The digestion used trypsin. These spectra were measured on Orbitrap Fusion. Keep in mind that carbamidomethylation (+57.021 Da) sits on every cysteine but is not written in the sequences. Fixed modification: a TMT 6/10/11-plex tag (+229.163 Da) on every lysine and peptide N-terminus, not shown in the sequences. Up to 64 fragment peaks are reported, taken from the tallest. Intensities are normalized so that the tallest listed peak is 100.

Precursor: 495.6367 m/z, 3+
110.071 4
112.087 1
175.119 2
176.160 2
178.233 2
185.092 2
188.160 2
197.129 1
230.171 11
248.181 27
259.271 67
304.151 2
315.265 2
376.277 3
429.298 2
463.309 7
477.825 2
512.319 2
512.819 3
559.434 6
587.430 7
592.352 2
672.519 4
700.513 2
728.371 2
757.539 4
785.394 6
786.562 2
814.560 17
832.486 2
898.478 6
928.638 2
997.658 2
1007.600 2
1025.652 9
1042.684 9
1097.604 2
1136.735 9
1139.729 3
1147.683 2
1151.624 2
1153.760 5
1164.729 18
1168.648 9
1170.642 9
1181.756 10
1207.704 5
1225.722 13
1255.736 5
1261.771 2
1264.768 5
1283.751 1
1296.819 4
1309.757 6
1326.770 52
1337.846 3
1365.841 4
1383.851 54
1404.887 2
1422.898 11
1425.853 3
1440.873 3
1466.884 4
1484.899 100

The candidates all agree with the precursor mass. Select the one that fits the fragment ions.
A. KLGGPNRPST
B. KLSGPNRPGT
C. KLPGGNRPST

A - KLGGPNRPST. For the b and y ions, the match counts are 11 for A, 5 for B and 8 for C.

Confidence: near certain
Ions assigned: 304.151 y3, 728.371 y7, 785.394 y8, 898.478 y9, 587.430 b1, 700.513 b2, 757.539 b3, 814.560 b4, 1025.652 b6, 1181.756 b7, 1365.841 b9, 1164.729 b7-17, 1261.771 b8-17, 559.434 a1, 672.519 a2, 786.562 a4, 997.658 a6, 1153.760 a7, 1337.846 a9, 1484.899 p, 112.087 immonium R-17, 230.171 intact tag